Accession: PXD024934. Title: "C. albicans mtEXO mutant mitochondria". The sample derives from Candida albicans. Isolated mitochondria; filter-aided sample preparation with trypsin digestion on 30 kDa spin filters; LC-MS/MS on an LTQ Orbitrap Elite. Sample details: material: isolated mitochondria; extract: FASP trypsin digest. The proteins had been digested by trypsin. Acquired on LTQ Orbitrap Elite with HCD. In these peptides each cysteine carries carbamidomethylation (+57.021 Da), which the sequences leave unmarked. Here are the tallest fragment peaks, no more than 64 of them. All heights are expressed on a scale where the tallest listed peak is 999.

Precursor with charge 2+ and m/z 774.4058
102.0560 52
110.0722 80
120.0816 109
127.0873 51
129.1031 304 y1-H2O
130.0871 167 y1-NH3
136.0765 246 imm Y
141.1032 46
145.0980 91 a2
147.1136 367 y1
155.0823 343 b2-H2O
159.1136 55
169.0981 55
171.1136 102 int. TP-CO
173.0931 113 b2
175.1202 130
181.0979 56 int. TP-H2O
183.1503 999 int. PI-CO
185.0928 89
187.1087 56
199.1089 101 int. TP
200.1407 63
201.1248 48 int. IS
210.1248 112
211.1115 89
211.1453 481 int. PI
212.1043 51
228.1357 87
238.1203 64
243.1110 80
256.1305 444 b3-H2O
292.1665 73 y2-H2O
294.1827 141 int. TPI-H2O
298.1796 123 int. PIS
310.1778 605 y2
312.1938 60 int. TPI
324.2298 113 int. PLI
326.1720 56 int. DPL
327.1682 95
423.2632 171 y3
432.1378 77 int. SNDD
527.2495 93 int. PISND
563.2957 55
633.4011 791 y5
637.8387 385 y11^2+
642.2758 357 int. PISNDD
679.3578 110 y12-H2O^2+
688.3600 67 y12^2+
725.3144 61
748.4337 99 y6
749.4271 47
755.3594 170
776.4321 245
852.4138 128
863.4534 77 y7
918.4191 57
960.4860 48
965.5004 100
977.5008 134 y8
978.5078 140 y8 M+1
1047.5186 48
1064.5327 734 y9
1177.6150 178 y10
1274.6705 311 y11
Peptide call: ATTPISNDDPLIYK
Probability: 99%
PTMs: none | Molecular formula: C69H110N16O24 | Calculated monoisotopic mass: 1546.7879 Da | Mass error: +5.9 ppm | Matched intensity: 79% | Source protein: Uncharacterized protein (CAALFM_CR06170WA, A0A1D8PT61) | Protein positions: 24-37 | Organism: Candida albicans | Neutral mass: 1546.797 Da | Order not shown by the fragments: A1-T2, P10-L11